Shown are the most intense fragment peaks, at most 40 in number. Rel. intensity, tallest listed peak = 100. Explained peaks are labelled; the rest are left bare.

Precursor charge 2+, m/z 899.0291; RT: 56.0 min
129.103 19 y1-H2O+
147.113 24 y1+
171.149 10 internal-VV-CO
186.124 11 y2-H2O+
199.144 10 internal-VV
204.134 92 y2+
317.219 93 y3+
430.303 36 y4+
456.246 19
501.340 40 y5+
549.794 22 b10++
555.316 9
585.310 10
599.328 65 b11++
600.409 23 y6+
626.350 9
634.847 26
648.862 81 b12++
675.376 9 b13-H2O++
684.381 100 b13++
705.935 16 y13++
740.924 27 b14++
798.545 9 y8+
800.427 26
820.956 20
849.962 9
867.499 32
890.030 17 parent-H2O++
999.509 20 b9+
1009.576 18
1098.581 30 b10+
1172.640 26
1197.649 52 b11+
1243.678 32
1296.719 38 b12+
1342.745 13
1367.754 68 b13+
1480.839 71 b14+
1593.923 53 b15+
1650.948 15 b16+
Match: GSIEILRDDVVVAILGK, probability 99%
Error: +1.6 ppm
Bond coverage: 9 of 16
Stretches of unproven order: G1-E4, I5-D9

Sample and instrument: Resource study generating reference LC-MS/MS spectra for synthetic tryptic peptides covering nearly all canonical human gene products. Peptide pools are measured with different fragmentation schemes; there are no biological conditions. Sample conditions: run type: standard. Method used for fragmentation: HCD. No biological sample was used; the peptides were synthesised.